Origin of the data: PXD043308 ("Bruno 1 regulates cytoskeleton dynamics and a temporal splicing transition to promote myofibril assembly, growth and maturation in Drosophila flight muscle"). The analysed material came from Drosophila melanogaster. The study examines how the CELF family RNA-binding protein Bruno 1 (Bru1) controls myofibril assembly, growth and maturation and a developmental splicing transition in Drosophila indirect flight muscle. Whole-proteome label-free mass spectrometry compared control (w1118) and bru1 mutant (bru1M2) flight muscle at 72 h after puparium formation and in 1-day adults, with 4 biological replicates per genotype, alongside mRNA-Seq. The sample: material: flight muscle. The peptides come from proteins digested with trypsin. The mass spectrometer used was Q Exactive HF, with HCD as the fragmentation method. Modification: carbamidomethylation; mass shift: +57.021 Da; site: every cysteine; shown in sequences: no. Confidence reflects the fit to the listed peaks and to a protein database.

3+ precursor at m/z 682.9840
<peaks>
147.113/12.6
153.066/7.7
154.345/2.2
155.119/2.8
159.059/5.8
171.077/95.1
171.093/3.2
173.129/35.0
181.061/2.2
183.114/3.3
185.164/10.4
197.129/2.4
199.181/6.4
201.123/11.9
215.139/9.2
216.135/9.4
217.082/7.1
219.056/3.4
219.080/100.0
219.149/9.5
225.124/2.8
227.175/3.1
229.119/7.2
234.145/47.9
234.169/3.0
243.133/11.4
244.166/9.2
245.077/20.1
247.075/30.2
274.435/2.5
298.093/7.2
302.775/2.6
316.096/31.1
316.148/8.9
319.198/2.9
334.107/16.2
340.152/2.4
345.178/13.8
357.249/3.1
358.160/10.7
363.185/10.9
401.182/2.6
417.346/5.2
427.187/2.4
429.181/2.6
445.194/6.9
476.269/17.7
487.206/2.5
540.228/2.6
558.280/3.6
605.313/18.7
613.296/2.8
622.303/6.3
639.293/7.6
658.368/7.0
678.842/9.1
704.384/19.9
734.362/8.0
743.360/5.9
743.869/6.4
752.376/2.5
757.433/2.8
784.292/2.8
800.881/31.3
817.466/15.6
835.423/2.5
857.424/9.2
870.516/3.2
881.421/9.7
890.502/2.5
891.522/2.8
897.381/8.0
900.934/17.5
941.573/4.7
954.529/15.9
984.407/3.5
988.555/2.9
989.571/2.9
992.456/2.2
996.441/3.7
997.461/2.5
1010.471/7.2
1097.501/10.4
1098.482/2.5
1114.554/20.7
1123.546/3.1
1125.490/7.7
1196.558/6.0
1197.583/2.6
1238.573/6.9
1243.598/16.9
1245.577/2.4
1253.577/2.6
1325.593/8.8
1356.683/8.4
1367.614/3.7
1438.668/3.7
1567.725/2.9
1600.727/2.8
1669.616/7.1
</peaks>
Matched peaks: 219.080 [a2+] | 234.145 [y2+] | 173.129 [int(SI-CO)] | 800.881 [y13++] | 316.096 [b3-H2O+] | 247.075 [b2+] | 1114.554 [y9+] | 245.077 [int(DE)] | 704.384 [y6+] | 605.313 [y5+] | 476.269 [y4+] | 900.934 [y15++] | 1243.598 [y10+] | 334.107 [b3+] | 954.529 [y8+] | 817.466 [y7+] | 345.178 [y3-H2O+] | 147.113 [y1+] | 201.123 [int(SI)] | 243.133 [int(EL)] | 363.185 [y3+] | 358.160 [int(IDE)] | 216.135 [y2-H2O+] | 215.139 [int(EL-CO)] | 857.424 [y14++] | 678.842 [y11++] | 316.148 [int(SID)] | 1356.683 [y11+] | 734.362 [y12-H2O++] | 229.119 [int(ID)] | 217.082 [int(ES)] | 445.194 [int(SIDE)] | 743.869 [y12++ isotope] | 622.303 [y10++] | 743.360 [y12++] | 183.114 [int(SI-H2O)] | 613.296 [y10-H2O++] | 225.124 [int(EL-H2O)] | 429.181 [b4-H2O+] | 487.206 [int(DELE)] | 340.152 [int(IDE-H2O)]
Call: DMSIDELECHLVELESK, 99%
Elemental formula: C85H139N21O33S2 | Share of listed intensity explained: 64% | Cleavages seen: 15 of 16 | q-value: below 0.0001 | Precursor neutral mass: 2045.930 Da | Residues whose order the peaks leave open: D1-M2